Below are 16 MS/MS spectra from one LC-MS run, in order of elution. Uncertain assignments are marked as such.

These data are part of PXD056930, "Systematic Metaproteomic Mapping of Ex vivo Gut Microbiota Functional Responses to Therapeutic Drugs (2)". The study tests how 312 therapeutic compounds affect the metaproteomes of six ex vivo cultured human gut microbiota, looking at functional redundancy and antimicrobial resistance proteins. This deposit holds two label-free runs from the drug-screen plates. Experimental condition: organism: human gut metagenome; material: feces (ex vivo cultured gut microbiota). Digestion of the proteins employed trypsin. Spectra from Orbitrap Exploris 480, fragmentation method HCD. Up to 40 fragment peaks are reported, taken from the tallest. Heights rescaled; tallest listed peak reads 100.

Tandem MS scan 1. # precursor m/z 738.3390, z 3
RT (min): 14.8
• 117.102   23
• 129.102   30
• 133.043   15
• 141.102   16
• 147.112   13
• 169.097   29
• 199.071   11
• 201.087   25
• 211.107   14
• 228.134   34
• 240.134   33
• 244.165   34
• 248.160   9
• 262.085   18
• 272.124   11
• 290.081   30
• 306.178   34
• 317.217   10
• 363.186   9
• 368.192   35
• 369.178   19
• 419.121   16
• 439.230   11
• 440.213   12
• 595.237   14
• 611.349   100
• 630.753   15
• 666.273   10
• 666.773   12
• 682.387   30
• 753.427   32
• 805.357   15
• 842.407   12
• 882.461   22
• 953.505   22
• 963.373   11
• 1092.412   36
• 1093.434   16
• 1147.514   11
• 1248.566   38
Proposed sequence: C(+57.02)EESEKAEEPAAEAAPAAQPK
Confidence: secure
Could also be: none found
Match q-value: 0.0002
What each peak is: 611.35 = y6; 1092.41 = b9; 368.19 = internal PAAQ; 244.17 = y2; 306.18 = y6 2+; 240.13 = internal PAA; 753.43 = y8; 290.08 = b2; 682.39 = y7; 129.10 = y1-H2O; 169.10 = internal PA; 201.09 = internal AE; 882.46 = y9; 953.51 = y10; 369.18 = internal EPAA; 262.09 = a2; 419.12 = b3; 141.10 = internal PA-CO; 630.75 = b11 2+; 133.04 = a1; 595.24 = b10 2+; 147.11 = y1; 666.77 = b12 2+ 13C; 440.21 = internal PAAEA; 963.37 = b8; 272.12 = internal AAE; 666.27 = b12 2+

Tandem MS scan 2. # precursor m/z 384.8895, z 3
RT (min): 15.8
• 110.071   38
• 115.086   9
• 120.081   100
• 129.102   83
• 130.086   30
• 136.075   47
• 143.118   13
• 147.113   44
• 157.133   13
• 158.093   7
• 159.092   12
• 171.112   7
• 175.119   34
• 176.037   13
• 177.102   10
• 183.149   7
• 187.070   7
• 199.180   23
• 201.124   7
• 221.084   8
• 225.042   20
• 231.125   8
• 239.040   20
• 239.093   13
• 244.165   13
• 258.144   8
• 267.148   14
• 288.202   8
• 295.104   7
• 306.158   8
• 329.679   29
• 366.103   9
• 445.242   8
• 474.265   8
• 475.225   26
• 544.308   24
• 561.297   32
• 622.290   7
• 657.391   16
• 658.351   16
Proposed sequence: LKHWEAIQK
Confidence: uncertain
Could also be: none found
What each peak is: 129.10 = y1-H2O; 147.11 = y1; 110.07 = immonium H; 130.09 = y1-NH3; 159.09 = immonium W; 258.14 = y2-NH3

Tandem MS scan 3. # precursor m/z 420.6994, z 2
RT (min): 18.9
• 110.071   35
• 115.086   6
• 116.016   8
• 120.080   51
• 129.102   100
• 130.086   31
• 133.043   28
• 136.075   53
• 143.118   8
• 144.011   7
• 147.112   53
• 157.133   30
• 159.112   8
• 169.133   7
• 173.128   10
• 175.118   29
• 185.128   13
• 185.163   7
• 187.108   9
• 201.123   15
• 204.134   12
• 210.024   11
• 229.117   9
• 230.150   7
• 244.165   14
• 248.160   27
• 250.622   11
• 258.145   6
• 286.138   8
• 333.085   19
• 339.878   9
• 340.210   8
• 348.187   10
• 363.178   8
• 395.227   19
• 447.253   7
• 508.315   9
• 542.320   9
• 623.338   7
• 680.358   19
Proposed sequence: C(+57.02)GDIFTK
Confidence: secure
Could also be: none found
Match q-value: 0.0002
What each peak is: 129.10 = y1-H2O; 147.11 = y1; 120.08 = immonium F; 130.09 = y1-NH3; 133.04 = a1; 248.16 = y2; 333.09 = b3; 395.23 = y3; 680.36 = y6; 508.32 = y4; 286.14 = internal GDI; 230.15 = y2-H2O; 623.34 = y5

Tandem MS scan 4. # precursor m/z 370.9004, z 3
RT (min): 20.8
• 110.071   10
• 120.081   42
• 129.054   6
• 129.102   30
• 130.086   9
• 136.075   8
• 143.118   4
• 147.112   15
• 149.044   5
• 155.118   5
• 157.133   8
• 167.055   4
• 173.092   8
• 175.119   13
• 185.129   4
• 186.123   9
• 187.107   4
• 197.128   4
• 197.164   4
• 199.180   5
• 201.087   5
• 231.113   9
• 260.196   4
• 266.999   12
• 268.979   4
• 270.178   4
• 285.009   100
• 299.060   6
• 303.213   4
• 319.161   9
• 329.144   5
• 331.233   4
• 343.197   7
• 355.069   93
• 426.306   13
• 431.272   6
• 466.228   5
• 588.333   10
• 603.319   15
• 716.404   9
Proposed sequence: KLLAPGAEAIK
Confidence: probable
Could also be: none found
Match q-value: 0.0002
What each peak is: 129.10 = y1-H2O; 147.11 = y1; 426.31 = b4; 588.33 = y6; 130.09 = y1-NH3; 343.20 = y7 2+; 331.23 = y3; 260.20 = y2

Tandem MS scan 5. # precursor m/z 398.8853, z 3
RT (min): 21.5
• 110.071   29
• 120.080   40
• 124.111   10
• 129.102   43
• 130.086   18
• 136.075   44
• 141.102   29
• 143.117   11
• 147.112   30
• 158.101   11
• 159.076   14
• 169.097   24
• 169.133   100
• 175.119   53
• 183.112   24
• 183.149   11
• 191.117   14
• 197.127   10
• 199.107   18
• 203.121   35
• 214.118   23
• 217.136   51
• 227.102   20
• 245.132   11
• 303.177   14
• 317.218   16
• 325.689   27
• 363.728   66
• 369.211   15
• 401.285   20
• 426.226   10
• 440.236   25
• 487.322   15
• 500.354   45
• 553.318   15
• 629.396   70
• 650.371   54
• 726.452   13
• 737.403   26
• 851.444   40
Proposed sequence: LMVNSPLHQR
Confidence: secure
Could also be: none found
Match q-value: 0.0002
What each peak is: 650.37 = y5; 175.12 = y1; 217.14 = a2; 851.44 = y7; 110.07 = immonium H; 325.69 = y5 2+; 737.40 = y6; 440.24 = y3; 553.32 = y4; 303.18 = y2; 245.13 = b2; 426.23 = y7 2+

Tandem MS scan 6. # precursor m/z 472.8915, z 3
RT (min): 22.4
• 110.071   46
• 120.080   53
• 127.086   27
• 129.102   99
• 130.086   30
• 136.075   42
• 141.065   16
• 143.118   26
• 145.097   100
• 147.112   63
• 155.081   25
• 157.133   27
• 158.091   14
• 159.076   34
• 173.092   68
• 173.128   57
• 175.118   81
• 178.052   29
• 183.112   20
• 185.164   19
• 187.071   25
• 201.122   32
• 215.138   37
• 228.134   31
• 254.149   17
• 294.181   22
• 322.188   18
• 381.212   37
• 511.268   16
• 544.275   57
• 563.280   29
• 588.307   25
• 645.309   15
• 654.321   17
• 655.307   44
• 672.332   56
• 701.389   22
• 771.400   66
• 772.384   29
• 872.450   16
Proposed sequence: TGQAMLDHPGFDK
Confidence: probable
Could also be: none found
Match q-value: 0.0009
What each peak is: 129.10 = y1-H2O; 147.11 = y1; 120.08 = immonium F; 110.07 = immonium H; 159.08 = b2; 130.09 = y1-NH3; 563.28 = y5; 141.07 = b2-H2O

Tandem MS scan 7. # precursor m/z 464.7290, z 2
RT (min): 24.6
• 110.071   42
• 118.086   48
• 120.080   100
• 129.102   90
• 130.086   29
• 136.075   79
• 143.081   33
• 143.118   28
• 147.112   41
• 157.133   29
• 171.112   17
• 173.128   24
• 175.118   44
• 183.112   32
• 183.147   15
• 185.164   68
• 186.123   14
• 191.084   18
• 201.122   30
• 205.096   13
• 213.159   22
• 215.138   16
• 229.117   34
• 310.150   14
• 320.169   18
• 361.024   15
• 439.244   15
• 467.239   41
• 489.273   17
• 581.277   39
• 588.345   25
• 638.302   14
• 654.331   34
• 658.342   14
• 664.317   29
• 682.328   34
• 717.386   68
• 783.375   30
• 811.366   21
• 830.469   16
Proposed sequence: RYFNTEV
Confidence: secure
Could also be: none found
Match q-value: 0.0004
What each peak is: 120.08 = immonium F; 136.08 = immonium Y; 118.09 = y1; 467.24 = b3; 581.28 = b4; 682.33 = b5; 654.33 = a5; 229.12 = y2-H2O; 783.38 = a6; 664.32 = b5-H2O; 811.37 = b6; 320.17 = b2; 439.24 = a3

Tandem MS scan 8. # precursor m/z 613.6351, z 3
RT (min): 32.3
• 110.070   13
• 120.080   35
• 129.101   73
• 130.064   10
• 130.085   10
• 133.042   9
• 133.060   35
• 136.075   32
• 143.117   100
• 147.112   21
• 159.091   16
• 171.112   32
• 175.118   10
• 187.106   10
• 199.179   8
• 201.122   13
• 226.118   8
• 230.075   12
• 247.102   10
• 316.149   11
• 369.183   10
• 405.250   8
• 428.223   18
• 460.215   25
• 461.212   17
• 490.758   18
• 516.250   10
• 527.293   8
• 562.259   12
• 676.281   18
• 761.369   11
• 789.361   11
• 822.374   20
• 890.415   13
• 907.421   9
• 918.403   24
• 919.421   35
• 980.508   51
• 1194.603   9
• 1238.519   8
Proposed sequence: KLYSWNDESDKLINN
Confidence: probable
Could also be: none found
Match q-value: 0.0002
What each peak is: 133.06 = y1; 136.08 = immonium Y; 159.09 = immonium W; 890.42 = b7-NH3; 230.08 = y2-NH3; 562.26 = b9 2+; 247.10 = y2; 907.42 = b7; 1238.52 = b10; 405.25 = b3

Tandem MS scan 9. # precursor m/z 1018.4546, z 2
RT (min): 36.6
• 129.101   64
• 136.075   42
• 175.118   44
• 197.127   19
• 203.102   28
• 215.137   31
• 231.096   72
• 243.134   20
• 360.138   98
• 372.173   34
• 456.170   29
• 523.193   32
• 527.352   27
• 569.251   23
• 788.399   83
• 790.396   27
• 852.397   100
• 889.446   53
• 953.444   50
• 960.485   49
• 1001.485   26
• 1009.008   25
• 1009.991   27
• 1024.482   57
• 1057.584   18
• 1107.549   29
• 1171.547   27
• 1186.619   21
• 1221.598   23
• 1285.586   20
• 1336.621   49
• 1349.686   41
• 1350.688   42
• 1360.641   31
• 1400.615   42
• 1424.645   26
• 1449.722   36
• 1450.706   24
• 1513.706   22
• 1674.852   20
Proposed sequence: TEEYIDNFATPYQAAM(+15.99)R
Confidence: secure
Could also be: none found
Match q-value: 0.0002
What each peak is: 852.40 = y7; 360.14 = b3; 788.40 = y7-CH4SO; 231.10 = b2; 1024.48 = y9; 889.45 = y8-CH4SO; 953.44 = y8; 1336.62 = y12-CH4SO; 960.49 = y9-CH4SO; 175.12 = y1; 136.08 = immonium Y; 1400.62 = y12; 1107.55 = y10-CH4SO; 203.10 = a2; 1171.55 = y10; 1221.60 = y11-CH4SO; 1513.71 = y13; 1285.59 = y11

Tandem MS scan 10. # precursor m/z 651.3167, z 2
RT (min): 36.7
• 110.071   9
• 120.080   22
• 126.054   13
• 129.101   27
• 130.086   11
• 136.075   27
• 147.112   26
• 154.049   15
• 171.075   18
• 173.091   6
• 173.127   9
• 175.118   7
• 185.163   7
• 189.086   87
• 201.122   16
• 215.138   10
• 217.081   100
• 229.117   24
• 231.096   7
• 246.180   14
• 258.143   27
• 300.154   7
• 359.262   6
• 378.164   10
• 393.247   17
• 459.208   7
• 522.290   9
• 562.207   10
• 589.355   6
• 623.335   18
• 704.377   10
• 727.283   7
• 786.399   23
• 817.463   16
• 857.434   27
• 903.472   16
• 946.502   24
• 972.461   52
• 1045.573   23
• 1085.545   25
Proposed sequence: SEIDAYTEFVK
Confidence: secure
Could also be: none found
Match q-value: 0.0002
What each peak is: 217.08 = b2; 189.09 = a2; 972.46 = y8; 857.43 = y7; 136.08 = immonium Y; 129.10 = y1-H2O; 147.11 = y1; 1085.55 = y9; 229.12 = internal ID; 786.40 = y6; 120.08 = immonium F; 623.34 = y5; 393.25 = y3; 201.12 = internal ID-CO; 246.18 = y2; 130.09 = y1-NH3; 378.16 = internal TEF; 522.29 = y4; 231.10 = internal TE; 300.15 = internal IDA
Probable second peptide in the scan: SGIVEIDTELVK (2+, m/z 651.86): 258.14 = b3; 359.26 = y3; 589.36 = y5; 704.38 = y6; 817.46 = y7; 946.50 = y8; 1045.57 = y9

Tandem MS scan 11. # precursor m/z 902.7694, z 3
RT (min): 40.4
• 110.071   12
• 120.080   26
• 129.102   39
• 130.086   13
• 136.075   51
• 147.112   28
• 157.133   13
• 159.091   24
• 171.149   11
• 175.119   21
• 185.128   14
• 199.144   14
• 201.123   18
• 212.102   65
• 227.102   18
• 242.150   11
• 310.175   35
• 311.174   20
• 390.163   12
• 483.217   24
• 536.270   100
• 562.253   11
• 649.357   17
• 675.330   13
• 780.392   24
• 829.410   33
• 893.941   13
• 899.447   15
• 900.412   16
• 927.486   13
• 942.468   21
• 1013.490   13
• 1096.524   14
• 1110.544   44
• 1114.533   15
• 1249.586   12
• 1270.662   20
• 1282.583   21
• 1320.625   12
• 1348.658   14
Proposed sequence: LATGDNVNDLTPNVGDPNSYIPEYK
Confidence: probable
Could also be: none found
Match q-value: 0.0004
What each peak is: 536.27 = y4; 212.10 = internal PN; 136.08 = immonium Y; 1110.54 = y9; 129.10 = y1-H2O; 310.18 = y2; 147.11 = y1; 483.22 = internal PNVGD; 1282.58 = y11; 227.10 = internal PE; 649.36 = y5; 900.41 = b9; 1114.53 = b11; 899.45 = y7; 1096.52 = b11-H2O; 185.13 = b2; 1013.49 = b10; 157.13 = a2; 130.09 = y1-NH3; 390.16 = internal PEY

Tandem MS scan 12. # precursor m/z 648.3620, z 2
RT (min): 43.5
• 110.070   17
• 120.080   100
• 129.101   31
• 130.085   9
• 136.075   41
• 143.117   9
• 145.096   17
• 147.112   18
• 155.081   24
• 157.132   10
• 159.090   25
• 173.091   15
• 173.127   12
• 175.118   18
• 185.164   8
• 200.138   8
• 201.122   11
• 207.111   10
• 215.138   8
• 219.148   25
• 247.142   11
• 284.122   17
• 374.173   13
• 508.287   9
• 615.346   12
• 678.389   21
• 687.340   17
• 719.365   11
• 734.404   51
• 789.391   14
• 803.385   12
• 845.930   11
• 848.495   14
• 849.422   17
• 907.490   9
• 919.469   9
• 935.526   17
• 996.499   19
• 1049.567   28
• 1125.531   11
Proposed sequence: VFNSGLGISVFR
Confidence: secure
Could also be: none found
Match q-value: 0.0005
What each peak is: 120.08 = immonium F; 1049.57 = y10; 219.15 = a2; 678.39 = y6; 175.12 = y1; 935.53 = y9; 848.50 = y8; 247.14 = b2; 508.29 = y4

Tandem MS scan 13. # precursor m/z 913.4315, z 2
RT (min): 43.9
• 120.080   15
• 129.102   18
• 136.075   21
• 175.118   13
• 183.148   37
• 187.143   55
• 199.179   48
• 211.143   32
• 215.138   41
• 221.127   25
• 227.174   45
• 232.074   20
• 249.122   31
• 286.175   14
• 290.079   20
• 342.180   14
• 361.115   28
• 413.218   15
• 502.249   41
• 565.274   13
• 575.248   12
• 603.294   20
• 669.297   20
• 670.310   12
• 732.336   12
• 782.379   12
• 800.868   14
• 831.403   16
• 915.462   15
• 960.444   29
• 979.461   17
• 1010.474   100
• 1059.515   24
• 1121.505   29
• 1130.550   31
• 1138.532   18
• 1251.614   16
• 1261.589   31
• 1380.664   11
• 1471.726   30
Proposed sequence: TIAC(+57.02)EIQPMLC(+57.02)GSAFK
Confidence: secure
Could also be: none found
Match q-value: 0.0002
What each peak is: 1010.47 = y9; 187.14 = a2; 215.14 = b2; 1121.51 = y10-NH3; 361.12 = internal AC(+57.02)E; 669.30 = y6; 1138.53 = y10; 129.10 = y1-H2O; 1251.61 = y11; 120.08 = immonium F; 342.18 = internal PML; 286.18 = b3; 782.38 = y7; 575.25 = b5; 1380.66 = y12

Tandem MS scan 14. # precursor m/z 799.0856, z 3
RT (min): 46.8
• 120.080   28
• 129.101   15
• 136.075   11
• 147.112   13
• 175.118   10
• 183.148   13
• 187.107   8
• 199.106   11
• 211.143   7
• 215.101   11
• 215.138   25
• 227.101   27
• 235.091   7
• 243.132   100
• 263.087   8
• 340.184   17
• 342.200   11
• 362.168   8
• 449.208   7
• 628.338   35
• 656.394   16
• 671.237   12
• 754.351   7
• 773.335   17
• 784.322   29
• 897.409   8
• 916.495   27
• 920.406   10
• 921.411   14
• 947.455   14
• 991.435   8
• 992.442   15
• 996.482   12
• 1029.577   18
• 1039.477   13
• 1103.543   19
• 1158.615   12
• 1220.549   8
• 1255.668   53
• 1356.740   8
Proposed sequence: HGETDMIIAAPIETM(+15.99)IPEIVAK
Confidence: probable
Could also be: none found
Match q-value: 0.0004
What each peak is: 784.32 = b7; 656.39 = y6; 129.10 = y1-H2O; 147.11 = y1; 1039.48 = b10; 671.24 = b6; 897.41 = b8; 1356.74 = y12; 449.21 = b8 2+
Probable second peptide in the scan: IEVPEIGEEVIEIK (2+, m/z 798.94): 243.13 = b2; 342.20 = b3; 916.50 = y8; 996.48 = b9; 1029.58 = y9; 1158.62 = y10; 1255.67 = y11

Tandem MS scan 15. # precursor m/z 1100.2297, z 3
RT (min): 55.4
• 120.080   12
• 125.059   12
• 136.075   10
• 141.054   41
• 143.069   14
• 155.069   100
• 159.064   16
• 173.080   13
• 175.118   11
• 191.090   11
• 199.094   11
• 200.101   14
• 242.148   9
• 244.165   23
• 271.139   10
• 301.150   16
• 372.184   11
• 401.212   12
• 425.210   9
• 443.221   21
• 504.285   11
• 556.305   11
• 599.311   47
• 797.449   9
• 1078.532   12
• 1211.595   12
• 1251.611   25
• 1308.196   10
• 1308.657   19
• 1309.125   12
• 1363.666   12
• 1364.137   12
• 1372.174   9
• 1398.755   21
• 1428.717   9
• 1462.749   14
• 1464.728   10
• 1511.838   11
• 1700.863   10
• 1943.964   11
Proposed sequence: TAQAALQIAC(+57.02)DLVDEGMITEQEAVLRVEPK
Confidence: probable
Could also be: none found
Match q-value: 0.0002
What each peak is: 1251.61 = y22 2+; 244.17 = y2; 1398.76 = y12; 443.22 = b5; 301.15 = b3; 1363.67 = y24-NH3 2+; 1943.96 = y17; 372.18 = b4; 1511.84 = y13; 556.31 = b6; 271.14 = internal AQA; 797.45 = b8; 1428.72 = y25 2+; 1372.17 = y24 2+; 425.21 = b5-H2O

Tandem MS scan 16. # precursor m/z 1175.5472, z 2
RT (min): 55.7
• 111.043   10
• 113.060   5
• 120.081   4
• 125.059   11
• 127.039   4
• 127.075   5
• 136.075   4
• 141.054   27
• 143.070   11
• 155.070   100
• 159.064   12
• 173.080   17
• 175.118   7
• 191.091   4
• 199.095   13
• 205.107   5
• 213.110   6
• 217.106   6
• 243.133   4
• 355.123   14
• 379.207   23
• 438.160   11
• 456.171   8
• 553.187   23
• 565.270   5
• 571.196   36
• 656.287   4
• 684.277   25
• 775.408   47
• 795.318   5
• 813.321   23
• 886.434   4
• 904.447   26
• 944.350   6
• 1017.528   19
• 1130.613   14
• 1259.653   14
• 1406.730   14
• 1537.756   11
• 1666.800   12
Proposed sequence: (-17.03)-QDQTDIEMFELLEPIADGFR
Confidence: secure
Could also be: none found
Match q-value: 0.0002
What each peak is: 775.41 = y7; 571.20 = b5; 904.45 = y8; 684.28 = b6; 379.21 = y3; 813.32 = b7; 553.19 = b5-H2O; 1017.53 = y9; 1130.61 = y10; 1259.65 = y11; 355.12 = b3; 1406.73 = y12; 1666.80 = y14; 438.16 = b4-H2O; 1537.76 = y13; 456.17 = b4; 175.12 = y1; 944.35 = b8; 795.32 = b7-H2O; 565.27 = y5; 243.13 = internal IE; 120.08 = immonium F; 886.43 = y8-H2O; 656.29 = a6